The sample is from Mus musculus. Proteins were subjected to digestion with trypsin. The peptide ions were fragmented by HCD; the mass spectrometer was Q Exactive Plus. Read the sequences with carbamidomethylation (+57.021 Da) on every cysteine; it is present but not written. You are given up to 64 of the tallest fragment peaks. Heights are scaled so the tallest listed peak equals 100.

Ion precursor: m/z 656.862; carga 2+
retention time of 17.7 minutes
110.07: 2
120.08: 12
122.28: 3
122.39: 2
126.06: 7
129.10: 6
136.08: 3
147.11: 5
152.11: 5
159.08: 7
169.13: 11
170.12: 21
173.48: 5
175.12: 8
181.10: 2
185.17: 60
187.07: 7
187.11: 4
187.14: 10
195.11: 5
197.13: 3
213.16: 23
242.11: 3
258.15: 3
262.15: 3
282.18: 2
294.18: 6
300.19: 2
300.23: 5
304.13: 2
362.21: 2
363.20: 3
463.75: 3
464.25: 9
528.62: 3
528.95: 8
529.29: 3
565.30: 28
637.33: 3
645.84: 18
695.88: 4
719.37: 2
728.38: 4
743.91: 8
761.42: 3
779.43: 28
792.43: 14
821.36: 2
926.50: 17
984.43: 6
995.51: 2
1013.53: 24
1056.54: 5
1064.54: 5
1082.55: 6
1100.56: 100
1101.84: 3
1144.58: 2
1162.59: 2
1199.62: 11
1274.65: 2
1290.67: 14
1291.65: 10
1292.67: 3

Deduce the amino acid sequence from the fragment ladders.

The 2+ precursor at m/z 656.862 corresponds to a neutral mass of 1311.709 Da.

y ions in order from the C-terminus, measured from water plus a proton (19.018):
y1 175.12: +156.10 = R
y2 262.15: +87.03 = S
y3 363.20: +101.05 = T
y4 464.25: +101.05 = T
y5 565.30: +101.05 = T
y 779.43: +214.13 = a mass that would fit L/I + T
y 926.50: +147.07 = F
y 1013.53: +87.03 = S
y 1100.56: +87.03 = S
y 1199.62: +99.06 = V
Spacing between the final y ion and MH+: 113.10 = L/I

The b series is read from the N-terminus and starts from a proton (1.007):
b2 213.16: +212.15 = a mass that would fit L/I + V
b3 300.19: +87.03 = S

These singly charged ions give only part of the sequence: LVSSF[gap 214.13]TTTSR. Each L may be isoleucine.

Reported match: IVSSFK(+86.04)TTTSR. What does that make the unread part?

K(+86.04) weighs 214.132, for the gap of 214.13.
The whole peptide comes to 1311.703 Da, against 1311.709 measured.

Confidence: 0.90
Identified fragments: 120.08 imm F; 175.12 y1; 185.17 a2; 187.11 int. VS; 213.16 b2; 262.15 y2; 282.18 b3-18; 300.19 b3; 362.21 int. FK(+86.04); 363.20 y3; 463.75 y7(2+); 464.25 y4; 565.30 y5; 761.42 y6-18; 779.43 y6; 926.50 y7; 995.51 y8-18; 1013.53 y8; 1082.55 y9-18; 1100.56 y9; 1199.62 y10